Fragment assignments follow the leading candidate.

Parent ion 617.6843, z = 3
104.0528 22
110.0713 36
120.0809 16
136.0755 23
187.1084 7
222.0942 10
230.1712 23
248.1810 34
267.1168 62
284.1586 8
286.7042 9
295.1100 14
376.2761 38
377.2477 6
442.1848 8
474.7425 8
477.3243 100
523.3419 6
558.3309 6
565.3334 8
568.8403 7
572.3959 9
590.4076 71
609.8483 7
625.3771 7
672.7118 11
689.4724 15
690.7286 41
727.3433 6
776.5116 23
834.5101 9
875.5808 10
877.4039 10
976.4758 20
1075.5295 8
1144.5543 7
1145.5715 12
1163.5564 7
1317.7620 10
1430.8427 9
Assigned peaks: 376.2761 -> y(1), 477.3243 -> y(2), 590.4076 -> y(3), 689.4724 -> y(4), 776.5116 -> y(5), 875.5808 -> y(6), 295.1100 -> b(2), 442.1848 -> b(3), 877.4039 -> b(7), 976.4758 -> b(8), 1075.5295 -> b(9), 572.3959 -> y(3)-H2O, 286.7042 -> y(3)-H2O++, 1144.5543 -> b(10)-H2O, 267.1168 -> a(2), 187.1084 -> int. VS, 104.0528 -> Imm-M, 110.0713 -> Imm-H, 120.0809 -> Imm-F, 136.0755 -> Imm-Y, 230.1712 -> intact tag
First choice: MYFIQHGVVSVLTK(tmt)
ID confidence: 99%
Modified residues: a TMT 6/10/11-plex tag on K14
Chemical formula: C84[13C]4H140N19[15N]O21S
Calculated mass: 1850.0327 Da
Matched intensity: 71%
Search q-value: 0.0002
Residues whose order the peaks leave open: M1-Y2, I4-G7

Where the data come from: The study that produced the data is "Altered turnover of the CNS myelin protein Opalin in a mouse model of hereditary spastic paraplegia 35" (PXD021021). Species of origin: Mus musculus. Myelin purified from brain by sucrose gradient; acetone precipitation, DTT reduction, acrylamide alkylation, trypsin digestion, TMTsixplex labelling, OFFGEL fractionation (12 fractions), StageTip desalting; Easy-nLC C18 60 min gradient, Orbitrap Velos HCD top10. Protease used: trypsin. Data acquired on LTQ Orbitrap Velos. Multiply charged fragments may be listed at their singly charged m/z, since the data were charge-deconvoluted.